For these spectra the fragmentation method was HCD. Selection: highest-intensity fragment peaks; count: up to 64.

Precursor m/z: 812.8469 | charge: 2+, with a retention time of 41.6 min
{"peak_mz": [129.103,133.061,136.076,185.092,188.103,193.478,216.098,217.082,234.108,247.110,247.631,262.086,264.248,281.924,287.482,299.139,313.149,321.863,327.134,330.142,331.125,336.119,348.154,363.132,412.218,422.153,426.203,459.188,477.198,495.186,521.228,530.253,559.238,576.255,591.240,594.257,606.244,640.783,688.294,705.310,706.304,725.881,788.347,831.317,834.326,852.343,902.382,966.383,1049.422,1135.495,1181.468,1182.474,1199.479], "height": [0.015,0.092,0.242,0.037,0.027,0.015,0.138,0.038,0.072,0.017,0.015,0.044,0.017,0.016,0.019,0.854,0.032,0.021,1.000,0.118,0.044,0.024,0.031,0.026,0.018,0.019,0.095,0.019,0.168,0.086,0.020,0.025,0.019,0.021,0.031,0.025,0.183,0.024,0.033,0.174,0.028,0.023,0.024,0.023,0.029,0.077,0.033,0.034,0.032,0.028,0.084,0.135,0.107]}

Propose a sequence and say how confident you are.
YYVPSYEEVM(+15.99)NTN
ID confidence: confident, 99%

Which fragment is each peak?
y1 (133.061) | imm Y (136.076) | int PS (185.092) | y2-H2O (216.098) | y2-NH3 (217.082) | y2 (234.108) | int VM(+15.99) (247.110) | int M(+15.99)N (262.086) | a2 (299.139) | b2 (327.134) | y3-H2O (330.142) | y3-NH3 (331.125) | y3 (348.154) | int M(+15.99)NT (363.132) | int YEE (422.153) | b3 (426.203) | int PSYE (477.198) | y4 (495.186) | int YEEV (521.228) | y5-CH4SO (530.253) | y5 (594.257) | int PSYEE (606.244) | int PSYEEV (705.310) | y7-CH4SO (788.347) | y7-H2O (834.326) | y7 (852.343) | y10-CH4SO (1135.495) | y10-H2O (1181.468) | y10-NH3 (1182.474) | y10 (1199.479)

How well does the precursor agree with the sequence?
Calc. m/z 812.8454, error +1.8 ppm.